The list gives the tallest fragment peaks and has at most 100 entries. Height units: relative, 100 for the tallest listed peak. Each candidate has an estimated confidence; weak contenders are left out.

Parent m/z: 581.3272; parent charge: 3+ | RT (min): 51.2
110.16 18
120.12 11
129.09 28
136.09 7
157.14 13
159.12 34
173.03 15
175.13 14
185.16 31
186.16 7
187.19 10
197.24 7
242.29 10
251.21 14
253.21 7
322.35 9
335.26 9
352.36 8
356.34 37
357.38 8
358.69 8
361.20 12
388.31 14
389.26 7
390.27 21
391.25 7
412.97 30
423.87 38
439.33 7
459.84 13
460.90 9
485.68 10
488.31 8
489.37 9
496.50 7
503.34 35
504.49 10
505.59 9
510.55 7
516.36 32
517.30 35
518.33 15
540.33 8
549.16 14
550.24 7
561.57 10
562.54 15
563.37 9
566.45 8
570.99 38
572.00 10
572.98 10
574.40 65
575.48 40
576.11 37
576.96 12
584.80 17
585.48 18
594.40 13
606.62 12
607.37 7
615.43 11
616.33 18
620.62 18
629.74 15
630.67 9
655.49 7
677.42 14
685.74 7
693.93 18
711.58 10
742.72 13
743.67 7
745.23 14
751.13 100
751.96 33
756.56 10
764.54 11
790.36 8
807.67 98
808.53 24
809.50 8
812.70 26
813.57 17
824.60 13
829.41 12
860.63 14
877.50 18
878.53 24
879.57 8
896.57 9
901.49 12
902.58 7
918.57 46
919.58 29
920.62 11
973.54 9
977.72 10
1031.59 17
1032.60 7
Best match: KLNQALLDLHALGSAR plus a sodium ion in place of a proton (+21.982 Da), site not determined (90%)
Organism: Homo sapiens; Precursor neutral mass: 1740.960 Da
Matched peaks:
110.16 → imm H
157.14 → y1-18
175.13 → y1
242.29 → b2
356.34 → b3 or y7^2
390.27 → y4
391.25 → y4 13C
412.97 → y8^2
459.84 → b8^2
503.34 → y5
504.49 → y5 13C
516.36 → b9^2
574.40 → y6
584.80 → b10^2
594.40 → y11^2
620.62 → b11^2
693.93 → y13^2
711.58 → y7
751.13 → y14^2
764.54 → b7-17
807.67 → y15^2
824.60 → y8
918.57 → b8
919.58 → b8 13C
1031.59 → b9
1032.60 → b9 13C

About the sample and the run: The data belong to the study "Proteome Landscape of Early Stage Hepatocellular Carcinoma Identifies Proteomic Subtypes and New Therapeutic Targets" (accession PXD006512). The sample is from Homo sapiens. The proteins were cleaved with trypsin. Peptides were fragmented with HCD and the spectra were recorded on Orbitrap Fusion. Expect fragment mass errors of up to 0.5 m/z.